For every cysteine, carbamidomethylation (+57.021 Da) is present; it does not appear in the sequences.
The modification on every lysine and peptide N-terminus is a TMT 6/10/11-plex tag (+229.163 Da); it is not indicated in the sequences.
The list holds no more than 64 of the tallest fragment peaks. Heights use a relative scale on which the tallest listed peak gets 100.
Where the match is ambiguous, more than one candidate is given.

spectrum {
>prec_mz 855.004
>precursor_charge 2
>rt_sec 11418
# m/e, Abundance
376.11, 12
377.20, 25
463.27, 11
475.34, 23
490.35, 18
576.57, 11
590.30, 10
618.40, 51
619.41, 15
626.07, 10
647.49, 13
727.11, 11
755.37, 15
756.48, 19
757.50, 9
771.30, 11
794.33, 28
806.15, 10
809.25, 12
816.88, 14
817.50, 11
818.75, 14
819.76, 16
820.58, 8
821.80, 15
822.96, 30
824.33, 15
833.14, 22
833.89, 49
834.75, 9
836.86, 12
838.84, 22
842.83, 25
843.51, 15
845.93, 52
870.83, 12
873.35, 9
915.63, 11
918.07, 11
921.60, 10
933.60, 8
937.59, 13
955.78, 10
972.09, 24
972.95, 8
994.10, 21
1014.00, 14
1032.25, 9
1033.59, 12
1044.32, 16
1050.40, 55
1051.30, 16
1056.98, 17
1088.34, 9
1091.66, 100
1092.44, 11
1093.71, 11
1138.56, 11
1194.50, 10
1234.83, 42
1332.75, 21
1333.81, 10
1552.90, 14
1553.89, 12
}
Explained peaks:
y2 475.34
y4 647.49
y5 794.33
y8 1091.66
y10 1332.75
b1 377.20
b2 490.35
b3 618.40
b6 915.63
b9 1234.83
y3 or a3 590.30
parent-H2O^2 845.93
b3 13C 619.41
Assignment: FIQPTVFGDVK
P(correct): 99%

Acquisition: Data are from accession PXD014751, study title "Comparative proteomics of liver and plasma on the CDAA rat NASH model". Sample origin: Rattus norvegicus. Experimental condition: strain: Han Wistar (RjHan:WI); time: 12 weeks on diet; diet: CDAA and CSAA animals mixed in one TMT plex. Digested with trypsin. Spectra from Orbitrap Fusion Lumos, fragmentation method CID. MS2 resolution: low (0.5 m/z tolerance).